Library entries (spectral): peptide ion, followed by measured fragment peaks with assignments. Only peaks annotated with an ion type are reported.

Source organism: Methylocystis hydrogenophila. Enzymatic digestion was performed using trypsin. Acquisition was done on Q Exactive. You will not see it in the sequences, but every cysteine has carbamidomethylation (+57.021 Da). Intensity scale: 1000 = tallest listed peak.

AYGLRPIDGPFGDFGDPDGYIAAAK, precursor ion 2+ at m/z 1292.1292
213.088 : 33 <int DP>
218.150 : 106 <y2>
270.108 : 49 <int DGP>
289.187 : 174 <y3>
360.224 : 265 <y4>
433.171 : 55 <int PDGY>
473.307 : 126 <y5>
546.255 : 44 <int PDGYI>
561.314 : 140 <b5>
617.294 : 49 <int PDGYIA>
636.376 : 29 <y6>
693.394 : 306 <y7>
771.455 : 55 <b7>
839.900 : 33 <b16^2>
886.478 : 1000 <b8>
905.473 : 807 <y9>
943.504 : 32 <b9>
974.450 : 48 <b19^2>
1020.507 : 28 <y10>
1055.976 : 86 <b20^2>
1056.481 : 139 <b20^2+i>
1077.511 : 45 <y11>
1112.509 : 42 <b21^2>
1148.035 : 45 <b22^2>
1148.533 : 73 <b22^2+i>
1175.072 : 40 <y23^2>
1183.571 : 28 <b23^2>
1184.068 : 46 <b23^2+i>
1187.619 : 54 <b11>
1224.589 : 139 <y12>
1283.146 : 46 <precursor-18^2>
1283.633 : 82 <precursor-17^2>
1359.671 : 265 <b13>
1506.733 : 69 <b14>
1563.777 : 28 <b15>
1564.771 : 35 <b15+i>
1660.784 : 32 <b16-18>
1678.790 : 803 <b16>
1697.782 : 337 <y17>
1890.872 : 184 <b18>
2022.942 : 31 <y20>
2110.966 : 58 <b20>
2224.028 : 53 <b21>
Conf.: almost certain

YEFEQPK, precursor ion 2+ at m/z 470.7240
70.066 : 107 <imm P>
84.045 : 42 <imm E-18>
84.081 : 60 <imm K-17>
101.071 : 77 <imm Q>
102.055 : 58 <imm E>
120.081 : 91 <imm F>
129.102 : 60 <y1-18>
130.087 : 26 <y1-17>
136.076 : 1000 <imm Y>
147.113 : 53 <y1>
226.155 : 48 <y2-18>
240.098 : 11 <int EQ-18>
244.165 : 338 <y2>
249.124 : 20 <int EF-28>
258.109 : 16 <int EQ>
265.118 : 398 <a2>
277.118 : 42 <int EF>
293.113 : 158 <b2>
354.214 : 46 <y3-18>
355.197 : 61 <y3-17>
372.225 : 44 <y3>
405.177 : 44 <int FEQ>
483.258 : 22 <y4-18>
501.269 : 48 <y4>
648.335 : 332 <y5>
759.369 : 50 <y6-18>
777.377 : 146 <y6>
Conf.: almost certain

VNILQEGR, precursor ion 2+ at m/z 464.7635
72.081 : 1000 <imm V>
86.097 : 504 <imm L/I>
102.055 : 50 <imm E>
175.119 : 102 <y1>
186.124 : 84 <a2>
197.092 : 145 <b2-17>
200.139 : 102 <int NI-28>
214.119 : 798 <b2>
228.134 : 52 <int NI>
232.141 : 120 <y2>
327.202 : 117 <b3>
361.182 : 104 <y3>
471.229 : 46 <y4-18>
472.218 : 69 <y4-17>
489.241 : 404 <y4>
602.326 : 637 <y5>
715.405 : 448 <y6>
829.454 : 137 <y7>
Conf.: almost certain

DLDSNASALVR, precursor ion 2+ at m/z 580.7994
86.097 : 599 <imm L/I>
87.056 : 27 <imm N>
88.040 : 67 <a1>
175.072 : 24 <int DS-28>
175.119 : 136 <y1>
201.124 : 1000 <a2>
203.066 : 48 <int DS>
229.118 : 299 <b2>
272.162 : 20 <int SAL>
274.187 : 53 <y2>
317.109 : 27 <int DSN>
326.135 : 23 <b3-18>
344.145 : 106 <b3>
387.271 : 46 <y3>
413.168 : 23 <b4-18>
431.176 : 23 <b4>
458.307 : 87 <y4>
545.342 : 245 <y5>
616.260 : 26 <b6>
616.378 : 204 <y6>
730.423 : 169 <y7>
800.429 : 26 <y8-17>
817.452 : 296 <y8>
914.467 : 54 <y9-18>
915.456 : 64 <y9-17>
932.480 : 497 <y9>
Conf.: almost certain

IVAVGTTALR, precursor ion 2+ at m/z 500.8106
72.082 : 605 <imm V>
74.061 : 48 <imm T>
86.097 : 1000 <imm L/I>
143.118 : 177 <int VA-28>
157.134 : 287 <int AL-28>
158.092 : 60 <y1-17>
171.113 : 142 <int VA>
175.119 : 137 <y1>
185.129 : 113 <int AL>
185.165 : 576 <a2>
213.160 : 368 <b2>
284.197 : 200 <b3>
286.175 : 42 <int TAL>
561.338 : 53 <y5>
618.357 : 421 <y6>
717.423 : 164 <y7>
788.463 : 619 <y8>
887.533 : 63 <y9>
Conf.: almost certain